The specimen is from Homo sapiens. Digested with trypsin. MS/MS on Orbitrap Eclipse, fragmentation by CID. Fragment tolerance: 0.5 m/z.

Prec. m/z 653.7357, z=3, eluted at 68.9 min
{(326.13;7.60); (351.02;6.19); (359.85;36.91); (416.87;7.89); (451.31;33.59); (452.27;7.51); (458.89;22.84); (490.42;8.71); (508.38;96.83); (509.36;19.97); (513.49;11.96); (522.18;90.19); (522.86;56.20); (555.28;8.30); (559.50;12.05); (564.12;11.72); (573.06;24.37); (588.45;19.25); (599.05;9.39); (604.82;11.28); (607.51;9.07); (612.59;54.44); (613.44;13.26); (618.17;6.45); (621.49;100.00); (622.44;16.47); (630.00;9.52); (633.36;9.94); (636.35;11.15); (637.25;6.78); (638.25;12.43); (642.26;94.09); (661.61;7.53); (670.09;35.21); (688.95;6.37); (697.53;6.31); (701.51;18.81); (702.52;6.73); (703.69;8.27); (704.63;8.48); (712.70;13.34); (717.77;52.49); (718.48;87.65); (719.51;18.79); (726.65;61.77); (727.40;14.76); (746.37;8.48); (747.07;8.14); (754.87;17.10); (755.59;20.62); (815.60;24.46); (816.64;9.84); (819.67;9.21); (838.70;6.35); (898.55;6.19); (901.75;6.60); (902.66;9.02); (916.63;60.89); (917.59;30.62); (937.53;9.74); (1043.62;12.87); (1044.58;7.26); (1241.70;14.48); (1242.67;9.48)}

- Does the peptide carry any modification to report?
  Yes, it has a TMTpro tag on the N-terminus and a TMTpro tag on K13.

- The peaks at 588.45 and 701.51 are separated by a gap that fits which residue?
  Taking the difference yields 113.06, in agreement with leucine or isoleucine (L/I), residue mass 113.08.

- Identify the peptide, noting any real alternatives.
  [TMTpro]-ALVLNTPNNPLGK[TMTpro] (prob. 0.99)

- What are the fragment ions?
  451.31 [y1], 508.38 [y2], 621.49 [y3], 718.48 [y4], 359.85 [y4^2], 416.87 [y5^2], 1043.62 [y7], 522.18 [y7^2], 573.06 [y8^2], 630.00 [y9^2], 588.45 [b3], 701.51 [b4], 815.60 [b5], 916.63 [b6], 458.89 [b6^2], 670.09 [b10^2], 726.65 [b11^2], 754.87 [b12^2], 490.42 [y2-18], 898.55 [b6-18], 612.59 [b9-18^2], 1241.70 [b9 or y9-17], 452.27 [y1+i], 509.36 [y2+i], 622.44 [y3+i], 702.52 [b4+i], 719.51 [y4+i], 816.64 [b5+i], 917.59 [b6+i], 1044.58 [y7+i]

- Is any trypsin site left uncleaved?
  There are none.

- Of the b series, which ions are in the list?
  b3, b4, b5, b6, b10, b11 and b12.

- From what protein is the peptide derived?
  Kynurenine--oxoglutarate transaminase 1 (KYAT1, Q16773), residues 177 to 189.